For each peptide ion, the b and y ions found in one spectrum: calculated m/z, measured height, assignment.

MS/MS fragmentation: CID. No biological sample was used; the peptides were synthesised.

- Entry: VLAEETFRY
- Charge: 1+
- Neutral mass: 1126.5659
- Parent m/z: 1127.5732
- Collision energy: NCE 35
m/z|Intensity|Ion
338.182|2|y2
413.239|6|b4
485.251|10|y3
542.282|11|b5
586.298|62|y4
643.330|9|b6
715.341|93|y5
790.398|6|b7
844.384|7|y6
915.421|11|y7
946.499|100|b8
1028.505|5|y8

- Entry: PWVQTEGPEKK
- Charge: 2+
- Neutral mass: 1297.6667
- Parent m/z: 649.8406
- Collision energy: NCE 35
m/z|Intensity|Ion
275.208|14|y2
284.139|68|b2
344.187|1|y6(2+)
383.208|20|b3
404.250|1|y3
458.740|2|y8(2+)
501.303|9|y4
508.275|5|y9(2+)
511.266|12|b4
558.325|50|y5
576.788|3|b10(2+)
601.314|40|y10(2+)
612.314|5|b5
687.367|16|y6
741.357|19|b6
788.415|45|y7
798.378|5|b7
895.431|1|b8
916.473|46|y8
1015.542|100|y9
1024.473|25|b9
1152.568|14|b10
1201.621|7|y10

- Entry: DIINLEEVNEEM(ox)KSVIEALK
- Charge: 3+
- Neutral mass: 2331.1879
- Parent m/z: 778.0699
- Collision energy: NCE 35
m/z|Intensity|Ion
229.118|3|b2
260.197|1|y2
287.184|1|y5(2+)
331.234|1|y3
342.202|3|b3
380.234|1|y7(2+)
444.282|1|y8(2+)
456.245|5|b4
460.277|4|y4
517.799|2|y9(2+)
569.329|9|b5
573.361|54|y5
582.321|3|y10(2+)
646.842|6|y11(2+)
672.429|9|y6
698.372|4|b6
703.863|17|y12(2+)
753.398|6|y13(2+)
759.461|6|y7
787.374|2|b13(2+)
817.919|23|y14(2+)
827.415|2|b7
830.890|7|b14(2+)
880.425|11|b15(2+)
882.440|68|y15(2+)
887.556|1|y8
926.483|4|b8
936.967|6|b16(2+)
938.982|29|y16(2+)
996.004|83|y17(2+)
1001.488|4|b17(2+)
1034.591|1|y9
1037.006|7|b18(2+)
1040.526|1|b9
1052.546|100|y18(2+)
1093.548|14|b19(2+)
1163.634|1|y10
1169.568|1|b10
1298.611|1|b11
1406.720|1|y12
1445.646|1|b12
1505.788|1|y13
1660.773|1|b14
1759.842|1|b15

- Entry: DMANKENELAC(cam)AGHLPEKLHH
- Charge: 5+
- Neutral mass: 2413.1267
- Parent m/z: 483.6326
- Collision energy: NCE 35
m/z|Intensity|Ion
136.078|1|y3(3+)
147.071|1|y2(2+)
156.077|29|y1
203.614|3|y3(2+)
247.075|100|b2
254.142|3|y6(3+)
280.628|1|b5(2+)
291.836|1|y7(3+)
293.136|3|y2
318.112|16|b3
332.182|1|y5(2+)
337.523|4|y8(3+)
345.150|5|b6(2+)
356.530|8|y9(3+)
380.709|14|y6(2+)
402.171|10|b7(2+)
406.220|9|y3
432.155|5|b4
433.552|30|y11(3+)
437.251|27|y7(2+)
466.693|47|b8(2+)
505.780|19|y8(2+)
514.554|17|b14(3+)
534.291|75|y9(2+)
534.315|75|y4
552.249|36|b15(3+)
558.753|14|b10(2+)
560.250|20|b5
569.809|95|y10(2+)
575.955|55|y15(3+)
584.599|19|b16(3+)
618.969|20|y16(3+)
627.614|6|b17(3+)
638.768|4|b11(2+)
649.825|73|y11(2+)
661.667|24|y17(3+)
663.357|4|y5
670.312|4|b18(3+)
674.287|5|b12(2+)
685.343|100|y12(2+)
689.292|4|b6
699.681|12|y18(3+)
702.798|2|b13(2+)
723.360|4|y19(3+)
741.885|8|y13(2+)
760.410|9|y6
767.041|2|y20(3+)
771.327|38|b14(2+)
803.335|5|b7
806.407|2|y14(2+)
863.428|1|y15(2+)
873.494|1|y7
876.396|1|b16(2+)
932.378|5|b8
991.997|1|y17(2+)
1010.553|1|y8
1045.462|1|b9
1067.574|1|y9
1138.612|1|y10

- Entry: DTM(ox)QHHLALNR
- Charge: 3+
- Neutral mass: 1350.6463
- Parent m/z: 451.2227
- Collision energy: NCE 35
m/z|Intensity|Ion
145.085|1|y2(2+)
175.119|4|y1
217.082|7|b2
237.145|1|y4(2+)
289.162|3|y2
293.687|18|y5(2+)
315.121|1|b5(2+)
362.217|21|y6(2+)
364.117|2|b3
383.650|6|b6(2+)
402.246|20|y3
473.283|37|y4
475.711|6|b8(2+)
492.176|2|b4
494.775|11|y8(2+)
532.253|3|b9(2+)
568.293|40|y9(2+)
586.367|100|y5
589.275|5|b10(2+)
618.817|3|y10(2+)
629.235|2|b5
723.426|5|y6
766.294|6|b6
860.485|1|y7
879.378|1|b7
950.415|1|b8
988.544|1|y8

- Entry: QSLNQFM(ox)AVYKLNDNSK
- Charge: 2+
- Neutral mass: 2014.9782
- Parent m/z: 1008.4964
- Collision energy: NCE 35
m/z|Intensity|Ion
348.188|29|y3
443.225|1|b4
463.215|12|y4
491.254|1|y8(2+)
540.788|1|y9(2+)
571.283|3|b5
577.258|10|y5
690.342|16|y6
718.352|5|b6
720.371|2|b12(2+)
723.358|4|y12(2+)
777.393|4|b13(2+)
787.388|9|y13(2+)
818.437|23|y7
834.906|4|b14(2+)
844.409|21|y14(2+)
900.951|10|y15(2+)
935.444|18|b16(2+)
936.424|13|b8
944.467|100|y16(2+)
981.500|47|y8
1035.493|3|b9
1080.568|9|y9
1151.605|11|y10
1198.556|2|b10
1298.641|27|y11
1326.651|2|b11
1439.735|2|b12
1445.709|8|y12
1553.778|4|b13
1573.768|1|y13
1668.805|13|b14
1687.811|3|y14
1887.927|1|y16

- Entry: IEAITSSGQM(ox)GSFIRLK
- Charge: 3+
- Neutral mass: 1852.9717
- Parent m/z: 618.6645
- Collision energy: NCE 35
m/z|Intensity|Ion
243.134|11|b2
260.197|1|y2
314.171|8|b3
338.729|1|y5(2+)
382.245|1|y6(2+)
416.298|1|y3
427.255|3|b4
484.273|1|y8(2+)
528.303|1|b5
529.382|1|y4
576.813|3|y10(2+)
615.335|1|b6
663.845|12|y12(2+)
676.450|1|y5
702.367|1|b7
714.369|44|y13(2+)
759.388|1|b8
763.482|1|y6
770.911|17|y14(2+)
797.898|2|b15(2+)
806.430|100|y15(2+)
820.504|1|y7
854.440|1|b16(2+)
870.951|11|y16(2+)
887.447|1|b9
967.539|1|y8
1091.504|1|b11
1095.598|1|y9
1239.651|1|y11
1326.683|1|y12

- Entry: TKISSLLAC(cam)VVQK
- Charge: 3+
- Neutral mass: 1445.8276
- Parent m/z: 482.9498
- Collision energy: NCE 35
m/z|Intensity|Ion
147.113|11|y1
172.121|1|b3(2+)
230.150|10|b2
259.153|1|b5(2+)
275.171|9|y2
315.695|5|b6(2+)
317.173|9|y5(2+)
343.234|1|b3
352.692|25|y6(2+)
372.237|33|b7(2+)
374.240|14|y3
407.755|29|b8(2+)
409.234|29|y7(2+)
430.266|3|b4
473.308|20|y4
487.771|1|b9(2+)
509.292|1|y9(2+)
517.298|2|b5
537.305|8|b10(2+)
552.808|1|y10(2+)
586.839|11|b11(2+)
609.350|7|y11(2+)
630.382|39|b6
633.339|51|y5
650.868|100|b12(2+)
673.397|1|y12(2+)
704.376|53|y6
743.466|21|b7
814.503|5|b8
817.460|5|y7
974.534|1|b9
1073.602|1|b10
1104.608|1|y10
1172.671|1|b11